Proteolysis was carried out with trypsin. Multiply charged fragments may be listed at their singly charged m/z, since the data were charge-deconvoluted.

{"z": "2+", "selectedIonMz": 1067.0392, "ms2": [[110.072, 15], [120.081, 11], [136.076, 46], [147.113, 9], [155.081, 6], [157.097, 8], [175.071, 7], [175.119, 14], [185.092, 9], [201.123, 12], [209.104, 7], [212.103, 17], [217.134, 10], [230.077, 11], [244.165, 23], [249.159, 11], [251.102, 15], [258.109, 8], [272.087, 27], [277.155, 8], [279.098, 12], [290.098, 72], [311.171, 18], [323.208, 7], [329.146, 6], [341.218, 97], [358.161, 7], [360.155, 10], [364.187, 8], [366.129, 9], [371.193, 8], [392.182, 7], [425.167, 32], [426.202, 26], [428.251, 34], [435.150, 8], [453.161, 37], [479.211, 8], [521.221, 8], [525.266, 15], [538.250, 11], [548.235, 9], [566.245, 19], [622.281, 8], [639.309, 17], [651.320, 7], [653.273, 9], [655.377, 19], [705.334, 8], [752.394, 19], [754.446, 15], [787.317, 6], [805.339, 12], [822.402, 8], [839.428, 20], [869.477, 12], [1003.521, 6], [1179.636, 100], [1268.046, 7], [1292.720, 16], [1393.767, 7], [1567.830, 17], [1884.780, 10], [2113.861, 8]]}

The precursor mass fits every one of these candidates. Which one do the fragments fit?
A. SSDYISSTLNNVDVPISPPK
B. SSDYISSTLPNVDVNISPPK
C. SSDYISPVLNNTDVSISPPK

Which one? B, SSDYISSTLPNVDVNISPPK. Matched b and y ions per candidate: 13 for A, 16 for B and 10 for C.

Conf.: firm, 99%
Explained peaks: {"136.076": "imm Y", "147.113": "y1", "157.097": "int SP-CO", "175.071": "b2", "185.092": "int SP", "201.123": "int IS", "212.103": "int PN", "244.165": "y2", "249.159": "int YI-CO", "251.102": "int DY-CO", "272.087": "b3-H2O", "277.155": "int YI", "279.098": "int DY", "290.098": "b3", "311.171": "int PNV", "323.208": "y3-H2O", "329.146": "int NVD", "341.218": "y3", "364.187": "int YIS", "366.129": "int SDY", "392.182": "int DYI", "425.167": "a4", "426.202": "int PNVD", "428.251": "y4", "435.150": "b4-H2O", "453.161": "b4", "479.211": "int SDYI", "525.266": "int PNVDV", "538.250": "a5", "548.235": "b5-H2O", "566.245": "b5", "639.309": "int PNVDVN", "653.273": "b6", "655.377": "y6", "754.446": "y7", "869.477": "y8", "1179.636": "y11", "1292.720": "y12", "1393.767": "y13", "1567.830": "y15"}